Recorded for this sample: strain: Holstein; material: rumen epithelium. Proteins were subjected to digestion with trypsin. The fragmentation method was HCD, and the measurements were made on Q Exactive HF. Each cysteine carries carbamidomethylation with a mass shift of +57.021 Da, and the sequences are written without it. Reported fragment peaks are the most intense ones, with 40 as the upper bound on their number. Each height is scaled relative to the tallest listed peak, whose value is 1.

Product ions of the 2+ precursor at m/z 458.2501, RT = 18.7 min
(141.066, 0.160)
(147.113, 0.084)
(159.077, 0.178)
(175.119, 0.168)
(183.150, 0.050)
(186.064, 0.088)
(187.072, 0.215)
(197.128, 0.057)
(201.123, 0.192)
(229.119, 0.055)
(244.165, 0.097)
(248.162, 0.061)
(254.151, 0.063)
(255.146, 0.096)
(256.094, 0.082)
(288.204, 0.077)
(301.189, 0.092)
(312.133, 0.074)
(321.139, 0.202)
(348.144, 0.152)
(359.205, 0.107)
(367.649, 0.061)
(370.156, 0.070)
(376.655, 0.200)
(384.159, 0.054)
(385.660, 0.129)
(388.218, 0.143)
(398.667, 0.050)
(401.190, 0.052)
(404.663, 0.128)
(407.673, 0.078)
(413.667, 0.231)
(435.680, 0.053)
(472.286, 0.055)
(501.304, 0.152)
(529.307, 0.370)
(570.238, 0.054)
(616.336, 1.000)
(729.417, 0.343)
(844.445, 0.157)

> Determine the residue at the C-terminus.
Arginine, symbol R.

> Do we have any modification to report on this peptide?
No.

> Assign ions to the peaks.
y1 = 175.119, y3 = 359.205, y4 = 472.286, y5 = 529.307, y6 = 616.336, y7 = 729.417, y8 = 844.445, b2 = 187.072, y2-NH3 = 255.146, a2 = 159.077, int(LS) = 201.123, int(DL) = 229.119

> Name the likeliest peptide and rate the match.
ADLSGISPR, probability 99%